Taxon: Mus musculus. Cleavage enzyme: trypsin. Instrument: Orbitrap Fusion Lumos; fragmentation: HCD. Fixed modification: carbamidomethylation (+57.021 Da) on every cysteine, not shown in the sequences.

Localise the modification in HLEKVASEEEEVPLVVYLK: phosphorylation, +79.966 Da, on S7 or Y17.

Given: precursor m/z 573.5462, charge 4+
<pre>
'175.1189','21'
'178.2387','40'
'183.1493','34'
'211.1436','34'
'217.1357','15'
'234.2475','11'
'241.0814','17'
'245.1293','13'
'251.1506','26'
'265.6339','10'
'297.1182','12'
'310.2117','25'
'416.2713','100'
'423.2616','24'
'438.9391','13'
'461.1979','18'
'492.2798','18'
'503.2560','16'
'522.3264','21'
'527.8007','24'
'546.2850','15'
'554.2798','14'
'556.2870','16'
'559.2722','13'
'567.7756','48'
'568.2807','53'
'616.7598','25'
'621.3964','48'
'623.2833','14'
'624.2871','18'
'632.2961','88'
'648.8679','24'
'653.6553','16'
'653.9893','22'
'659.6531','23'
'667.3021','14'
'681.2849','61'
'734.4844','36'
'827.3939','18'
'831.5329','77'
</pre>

The modification is located at S7, i.e. HLEKVAS[+79.9663]EEEEVPLVVYLK. Checked against y7^2 at 416.2713, b11^2 at 681.2849 and y7 at 831.5329: S7 fits, no fit for Y17.

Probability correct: 99%
Peak labels: 183.15 = PL-CO internal, 211.14 = PL internal, 251.15 = b2, 310.21 = VPL internal, 416.27 = y7^2, 423.26 = y3, 503.26 = b9-H3PO4^2, 522.33 = y4, 567.78 = b10-H3PO4^2, 568.28 = b10-H3PO4^2 13C, 616.76 = b10^2, 621.40 = y5, 632.30 = b11-H3PO4^2, 681.28 = b11^2, 734.48 = y6, 831.53 = y7